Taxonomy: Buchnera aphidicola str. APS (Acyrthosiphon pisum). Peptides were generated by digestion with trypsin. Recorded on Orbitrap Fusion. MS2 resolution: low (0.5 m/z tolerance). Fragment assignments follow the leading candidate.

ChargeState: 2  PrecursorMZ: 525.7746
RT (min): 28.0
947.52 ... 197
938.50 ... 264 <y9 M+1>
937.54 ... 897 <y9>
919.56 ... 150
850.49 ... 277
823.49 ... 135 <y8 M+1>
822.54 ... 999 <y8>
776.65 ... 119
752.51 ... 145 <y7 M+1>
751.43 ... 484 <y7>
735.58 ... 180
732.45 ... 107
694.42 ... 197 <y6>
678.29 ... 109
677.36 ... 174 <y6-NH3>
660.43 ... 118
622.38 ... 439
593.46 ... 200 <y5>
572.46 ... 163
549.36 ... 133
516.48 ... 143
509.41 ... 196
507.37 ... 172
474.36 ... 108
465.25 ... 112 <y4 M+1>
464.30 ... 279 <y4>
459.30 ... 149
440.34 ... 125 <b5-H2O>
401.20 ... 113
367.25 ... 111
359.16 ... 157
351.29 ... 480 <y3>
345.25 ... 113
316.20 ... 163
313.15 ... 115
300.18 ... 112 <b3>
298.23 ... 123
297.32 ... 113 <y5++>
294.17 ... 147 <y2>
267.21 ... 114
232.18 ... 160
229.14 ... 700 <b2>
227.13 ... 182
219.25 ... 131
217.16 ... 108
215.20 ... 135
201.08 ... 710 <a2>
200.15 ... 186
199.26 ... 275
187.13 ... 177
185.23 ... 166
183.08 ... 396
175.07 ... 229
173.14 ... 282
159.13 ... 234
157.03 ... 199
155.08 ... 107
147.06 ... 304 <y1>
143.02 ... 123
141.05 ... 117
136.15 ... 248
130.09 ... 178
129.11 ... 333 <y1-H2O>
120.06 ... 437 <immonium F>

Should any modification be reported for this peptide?
No, none to report.

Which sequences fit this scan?
LDAGTEIGFK (high)

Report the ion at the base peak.
Peak m/z 822.54 -> y8: the last 8 residues (AGTEIGFK), charge 1+.